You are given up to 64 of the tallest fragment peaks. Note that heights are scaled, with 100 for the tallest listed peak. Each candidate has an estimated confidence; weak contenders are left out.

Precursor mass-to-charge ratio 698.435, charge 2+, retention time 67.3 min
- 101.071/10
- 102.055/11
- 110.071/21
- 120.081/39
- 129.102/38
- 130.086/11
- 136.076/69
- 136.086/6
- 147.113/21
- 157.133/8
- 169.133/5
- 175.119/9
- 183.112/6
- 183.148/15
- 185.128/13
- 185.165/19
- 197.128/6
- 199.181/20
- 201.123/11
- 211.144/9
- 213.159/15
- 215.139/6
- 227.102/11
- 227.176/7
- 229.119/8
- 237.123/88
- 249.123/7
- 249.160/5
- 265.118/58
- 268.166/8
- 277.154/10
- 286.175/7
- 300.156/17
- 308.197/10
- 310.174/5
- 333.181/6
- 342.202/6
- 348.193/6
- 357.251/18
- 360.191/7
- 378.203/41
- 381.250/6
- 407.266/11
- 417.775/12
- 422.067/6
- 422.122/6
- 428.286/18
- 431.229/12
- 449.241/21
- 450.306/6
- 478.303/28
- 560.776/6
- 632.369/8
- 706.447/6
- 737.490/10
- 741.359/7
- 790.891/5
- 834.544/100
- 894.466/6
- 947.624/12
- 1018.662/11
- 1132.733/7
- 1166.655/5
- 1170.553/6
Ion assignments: y1-H2O = 129.102, y1-NH3 = 130.086, imm Y = 136.076, y1 = 147.113, internal-LA-CO = 157.133, internal-LP-CO = 183.148, internal-LA = 185.128, internal-LV-CO = 185.165, internal-LP = 211.144, internal-LV = 213.159, a2 = 237.123, internal-YL-CO = 249.160, b2 = 265.118, internal-VAP = 268.166, internal-YL = 277.154, internal-LPP = 308.197, internal-YLA = 348.193, y3 = 357.251, b3-H2O = 360.191, b3 = 378.203, internal-PLVA = 381.250, internal-PPLV = 407.266, y8^2+ = 417.775, y4 = 428.286, b4-H2O = 431.229, b4 = 449.241, internal-PPLVA = 478.303, y7 = 737.490, y8 = 834.544, y9 = 947.624, y10 = 1018.662
Likeliest peptide: TYLALPPLVAPLK
Assignment confidence: firm
Alternative assignments: none found
Modifications: none; Molecular formula: C69H114N14O16; Calculated mass: 1394.8537 Da; Measured neutral mass: 1394.855 Da

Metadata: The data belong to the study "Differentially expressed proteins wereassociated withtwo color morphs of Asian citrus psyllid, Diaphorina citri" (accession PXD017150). The sample was sourced from Diaphorina citri. Proteins were subjected to digestion with trypsin. Measurements were performed with Q Exactive as the instrument.